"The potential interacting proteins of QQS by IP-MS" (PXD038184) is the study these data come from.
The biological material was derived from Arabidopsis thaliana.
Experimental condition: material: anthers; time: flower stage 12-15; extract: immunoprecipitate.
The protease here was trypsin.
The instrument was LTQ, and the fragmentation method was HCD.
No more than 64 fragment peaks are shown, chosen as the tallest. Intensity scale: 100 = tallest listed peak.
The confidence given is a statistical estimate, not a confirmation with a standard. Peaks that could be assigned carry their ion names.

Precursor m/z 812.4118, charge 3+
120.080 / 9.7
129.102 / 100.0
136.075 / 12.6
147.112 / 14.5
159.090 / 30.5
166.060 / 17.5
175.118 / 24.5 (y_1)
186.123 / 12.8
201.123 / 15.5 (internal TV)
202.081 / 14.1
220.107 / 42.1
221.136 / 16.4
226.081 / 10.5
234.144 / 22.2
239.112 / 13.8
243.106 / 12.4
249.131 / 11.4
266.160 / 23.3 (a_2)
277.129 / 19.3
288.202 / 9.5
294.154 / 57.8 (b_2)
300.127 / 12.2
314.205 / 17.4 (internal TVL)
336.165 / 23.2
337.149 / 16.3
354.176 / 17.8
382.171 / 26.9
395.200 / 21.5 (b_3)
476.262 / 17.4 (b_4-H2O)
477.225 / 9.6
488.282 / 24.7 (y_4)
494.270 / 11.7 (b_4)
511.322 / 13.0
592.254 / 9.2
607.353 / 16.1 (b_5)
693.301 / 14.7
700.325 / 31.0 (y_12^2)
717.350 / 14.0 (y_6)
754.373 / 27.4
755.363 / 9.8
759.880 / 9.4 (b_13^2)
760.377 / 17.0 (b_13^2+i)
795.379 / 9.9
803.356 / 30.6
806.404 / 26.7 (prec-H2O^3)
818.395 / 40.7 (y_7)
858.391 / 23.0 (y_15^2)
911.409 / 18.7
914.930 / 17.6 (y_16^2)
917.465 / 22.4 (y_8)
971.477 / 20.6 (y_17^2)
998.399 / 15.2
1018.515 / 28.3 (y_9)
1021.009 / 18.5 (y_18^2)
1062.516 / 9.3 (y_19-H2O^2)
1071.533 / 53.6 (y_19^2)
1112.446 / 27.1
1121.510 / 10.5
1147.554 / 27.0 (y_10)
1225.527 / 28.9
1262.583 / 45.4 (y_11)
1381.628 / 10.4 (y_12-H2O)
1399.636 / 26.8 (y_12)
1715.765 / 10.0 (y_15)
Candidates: {"VH[+57.0215]TVLISTQHDETVTNDEIAR": "moderate, 65%", "[+57.0215]-VHTVLISTQHDETVTNDEIAR": "very low, 10%"}
Positional isomers that this scan does not fully resolve.